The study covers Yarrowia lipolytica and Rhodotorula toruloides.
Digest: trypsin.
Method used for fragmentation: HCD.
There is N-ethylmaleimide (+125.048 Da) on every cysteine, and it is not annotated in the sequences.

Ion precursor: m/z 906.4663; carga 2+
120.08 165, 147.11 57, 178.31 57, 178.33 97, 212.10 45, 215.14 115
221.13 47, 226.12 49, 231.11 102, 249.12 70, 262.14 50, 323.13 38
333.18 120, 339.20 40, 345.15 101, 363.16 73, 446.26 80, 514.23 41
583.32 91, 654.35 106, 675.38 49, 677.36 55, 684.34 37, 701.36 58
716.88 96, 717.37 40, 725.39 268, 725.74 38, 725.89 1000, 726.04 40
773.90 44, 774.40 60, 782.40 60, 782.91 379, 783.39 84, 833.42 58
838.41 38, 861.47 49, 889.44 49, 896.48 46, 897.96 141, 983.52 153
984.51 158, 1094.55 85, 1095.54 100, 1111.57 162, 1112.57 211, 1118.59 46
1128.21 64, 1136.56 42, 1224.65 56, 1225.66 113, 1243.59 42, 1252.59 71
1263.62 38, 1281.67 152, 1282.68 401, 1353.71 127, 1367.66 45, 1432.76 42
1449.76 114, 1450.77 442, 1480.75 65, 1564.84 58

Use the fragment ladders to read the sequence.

Precursor: m/z 906.4663; charge: 2+; neutral mass: 1810.918 Da.

Starting from water plus a proton (19.018), the y series reads from the C-terminus:
y1 147.11: +128.09 = K
y2 262.14: +115.03 = D
y3 333.18: +71.04 = A
y4 446.26: +113.08 = L/I
y5 583.32: +137.06 = H
y6 654.35: +71.03 = A
y7 783.39: +129.04 = E
y8 896.48: +113.09 = L/I
y9 983.52: +87.04 = S
y10 1111.57: +128.05 = Q
y11 1224.65: +113.08 = L/I
y12 1281.67: +57.02 = G
y14 1449.76: +168.09 = a gap that fits A + P (order open)
The last y ion falls 362.17 short of MH+, which corresponds to unidentified residues

The b ions, taken from the N-terminus, build up from a proton (1.007):
b2 249.12: +248.11 = a gap that fits F + T (order open)
b3 363.16: +114.04 = N
b 701.36: +338.20 = unidentified residues

These singly charged ions give only part of the sequence: [248.11 Da]N[168.09 Da]GLQSLEAHLADK. Each L may be isoleucine.

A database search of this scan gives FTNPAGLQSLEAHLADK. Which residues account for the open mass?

248.11 = FT (calculated 248.116)
168.09 = PA (calculated 168.090)
The whole peptide comes to 1810.921 Da, against 1810.918 measured.

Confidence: 99%
Annotated peaks: imm F 120.08; y1 147.11; a2 221.13; int(PAG) 226.12; b2-H2O 231.11; b2 249.12; y2 262.14; y3 333.18; int(PAGL) 339.20; b3-H2O 345.15; b3 363.16; y4 446.26; b5-NH3 514.23; y5 583.32; y6 654.35; b7 701.36; y14++ 725.39; y15-NH3++ 773.90; y15-NH3++ iso1 774.40; y15++ 782.40; y7 783.39; y8 896.48; precursor-NH3++ 897.96; y9 983.52; y9 iso1 984.51; y10-NH3 1094.55; y10 1111.57; y10 iso1 1112.57; y11 1224.65; y12 1281.67; y14 1449.76